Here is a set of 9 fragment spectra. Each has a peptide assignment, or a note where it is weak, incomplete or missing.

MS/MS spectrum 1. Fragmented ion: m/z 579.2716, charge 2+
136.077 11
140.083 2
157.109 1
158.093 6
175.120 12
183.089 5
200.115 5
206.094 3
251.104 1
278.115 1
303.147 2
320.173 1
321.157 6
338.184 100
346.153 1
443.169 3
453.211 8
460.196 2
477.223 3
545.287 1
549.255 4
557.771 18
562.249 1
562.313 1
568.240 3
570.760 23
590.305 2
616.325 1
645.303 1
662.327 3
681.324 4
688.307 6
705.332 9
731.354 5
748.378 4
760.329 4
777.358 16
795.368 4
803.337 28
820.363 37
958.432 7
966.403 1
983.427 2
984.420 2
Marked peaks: no ion series assigned
Peptide candidates: unassigned

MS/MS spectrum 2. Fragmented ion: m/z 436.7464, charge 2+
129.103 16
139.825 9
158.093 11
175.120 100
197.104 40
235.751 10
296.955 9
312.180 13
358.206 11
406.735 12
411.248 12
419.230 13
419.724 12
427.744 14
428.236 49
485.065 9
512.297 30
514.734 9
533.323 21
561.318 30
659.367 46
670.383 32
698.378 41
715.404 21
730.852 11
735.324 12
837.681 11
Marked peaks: 158.093 [y1-NH3+], 175.120 [y1+], 197.104 [b2-NH3+], 312.180 [y2+], 411.248 [y3+], 427.744 [p-H2O++], 428.236 [p-NH3++], 512.297 [y4+], 533.323 [a5+], 561.318 [b5+], 659.367 [y5+], 670.383 [a6+], 698.378 [b6+]
Peptide candidates:
1. GRFTVHR	95%

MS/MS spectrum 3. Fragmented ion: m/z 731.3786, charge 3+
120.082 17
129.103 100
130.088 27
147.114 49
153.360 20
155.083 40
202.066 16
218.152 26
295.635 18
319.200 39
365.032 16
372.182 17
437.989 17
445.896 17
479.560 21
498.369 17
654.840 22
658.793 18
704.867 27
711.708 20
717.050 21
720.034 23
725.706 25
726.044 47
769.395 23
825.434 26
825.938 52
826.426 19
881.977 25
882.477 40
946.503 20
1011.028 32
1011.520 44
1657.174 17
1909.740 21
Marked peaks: no ion series assigned
Peptide candidates: no reliable match

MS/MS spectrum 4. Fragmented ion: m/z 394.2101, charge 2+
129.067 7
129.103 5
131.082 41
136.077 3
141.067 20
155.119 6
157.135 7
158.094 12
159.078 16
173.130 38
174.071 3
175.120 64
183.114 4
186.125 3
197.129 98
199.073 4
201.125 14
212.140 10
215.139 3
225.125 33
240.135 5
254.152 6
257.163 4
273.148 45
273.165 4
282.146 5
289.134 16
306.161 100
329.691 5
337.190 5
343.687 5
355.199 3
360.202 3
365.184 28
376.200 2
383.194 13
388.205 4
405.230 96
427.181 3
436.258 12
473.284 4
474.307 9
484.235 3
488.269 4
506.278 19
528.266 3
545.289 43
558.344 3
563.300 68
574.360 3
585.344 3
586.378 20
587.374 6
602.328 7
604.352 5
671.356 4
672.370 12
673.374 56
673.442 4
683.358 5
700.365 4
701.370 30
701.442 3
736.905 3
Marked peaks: no ion series assigned
Peptide candidates: no peptide assigned

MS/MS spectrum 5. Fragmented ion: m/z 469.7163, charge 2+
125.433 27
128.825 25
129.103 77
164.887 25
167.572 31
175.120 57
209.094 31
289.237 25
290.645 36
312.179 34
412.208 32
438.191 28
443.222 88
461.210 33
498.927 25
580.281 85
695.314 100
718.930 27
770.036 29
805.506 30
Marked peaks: no ion series assigned
Peptide candidates: unknown

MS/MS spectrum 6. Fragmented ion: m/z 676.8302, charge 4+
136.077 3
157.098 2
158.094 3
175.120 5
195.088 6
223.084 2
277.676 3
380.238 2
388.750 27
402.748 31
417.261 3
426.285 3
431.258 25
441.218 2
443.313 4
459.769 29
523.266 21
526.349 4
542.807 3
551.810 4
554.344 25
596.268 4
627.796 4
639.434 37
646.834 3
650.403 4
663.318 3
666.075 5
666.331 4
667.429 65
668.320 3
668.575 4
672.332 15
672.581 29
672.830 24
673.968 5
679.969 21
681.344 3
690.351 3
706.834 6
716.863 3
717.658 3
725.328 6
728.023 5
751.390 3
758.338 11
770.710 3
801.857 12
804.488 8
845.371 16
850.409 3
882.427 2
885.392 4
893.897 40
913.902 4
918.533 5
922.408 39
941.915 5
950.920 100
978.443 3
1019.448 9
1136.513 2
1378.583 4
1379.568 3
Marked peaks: no ion series assigned
Peptide candidates: none found

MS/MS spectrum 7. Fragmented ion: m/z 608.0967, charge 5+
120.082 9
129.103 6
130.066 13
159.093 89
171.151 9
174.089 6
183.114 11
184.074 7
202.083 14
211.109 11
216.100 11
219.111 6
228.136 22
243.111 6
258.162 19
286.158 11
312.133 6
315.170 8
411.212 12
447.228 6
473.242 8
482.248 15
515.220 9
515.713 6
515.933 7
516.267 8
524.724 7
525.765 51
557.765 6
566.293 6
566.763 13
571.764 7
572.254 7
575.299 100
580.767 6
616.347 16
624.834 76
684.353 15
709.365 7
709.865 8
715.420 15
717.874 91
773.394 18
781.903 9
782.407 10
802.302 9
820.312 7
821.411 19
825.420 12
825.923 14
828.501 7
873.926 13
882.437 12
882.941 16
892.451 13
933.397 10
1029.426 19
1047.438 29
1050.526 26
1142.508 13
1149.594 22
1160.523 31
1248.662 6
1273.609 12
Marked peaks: no ion series assigned
Peptide candidates: no confident match

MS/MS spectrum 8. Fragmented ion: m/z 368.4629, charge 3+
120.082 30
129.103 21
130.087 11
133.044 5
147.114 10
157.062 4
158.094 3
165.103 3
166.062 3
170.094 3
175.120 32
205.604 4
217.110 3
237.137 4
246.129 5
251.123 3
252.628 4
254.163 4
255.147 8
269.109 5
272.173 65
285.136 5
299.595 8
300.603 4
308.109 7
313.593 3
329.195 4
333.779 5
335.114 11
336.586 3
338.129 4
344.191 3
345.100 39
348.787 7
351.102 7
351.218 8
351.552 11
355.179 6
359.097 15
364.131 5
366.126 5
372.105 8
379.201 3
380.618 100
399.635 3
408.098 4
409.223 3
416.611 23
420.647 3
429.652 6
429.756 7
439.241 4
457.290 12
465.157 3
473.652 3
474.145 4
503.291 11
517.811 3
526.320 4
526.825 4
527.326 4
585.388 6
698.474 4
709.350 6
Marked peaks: no ion series assigned
Peptide candidates: none found

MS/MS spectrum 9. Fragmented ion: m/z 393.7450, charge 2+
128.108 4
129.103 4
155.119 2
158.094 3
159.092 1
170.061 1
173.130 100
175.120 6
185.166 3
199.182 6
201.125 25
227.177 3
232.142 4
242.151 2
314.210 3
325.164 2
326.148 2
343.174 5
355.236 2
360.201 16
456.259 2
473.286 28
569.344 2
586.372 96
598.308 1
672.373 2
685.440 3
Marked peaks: 158.094 [y1-NH3+], 173.130 [a2+], 175.120 [y1+], 199.182 [int. LL-CO], 201.125 [b2+], 227.177 [int. LL], 232.142 [y2+], 242.151 [int. LQ], 314.210 [b3+], 343.174 [y3-NH3+], 355.236 [int. LLQ], 360.201 [y3+], 456.259 [y4-NH3+], 473.286 [y4+], 569.344 [y5-NH3+], 586.372 [y5+], 685.440 [y6+]
Peptide candidates:
1. TVLLQGR	95%

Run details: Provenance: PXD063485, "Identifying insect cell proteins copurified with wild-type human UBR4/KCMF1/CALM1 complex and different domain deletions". The sample derives from Trichoplusia ni. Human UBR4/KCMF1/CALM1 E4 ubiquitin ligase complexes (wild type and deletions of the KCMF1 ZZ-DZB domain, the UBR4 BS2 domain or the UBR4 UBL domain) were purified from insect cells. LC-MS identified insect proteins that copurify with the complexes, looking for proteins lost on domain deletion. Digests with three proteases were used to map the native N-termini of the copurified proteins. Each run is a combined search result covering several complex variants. Sample details: strain: High Five cells; material: purified recombinant human UBR4/KCMF1/CALM1 complex with copurified insect proteins; extract: HisTrap affinity and size-exclusion purification. The protease used was trypsin. Instrument = Orbitrap Exploris 480; fragmentation = HCD.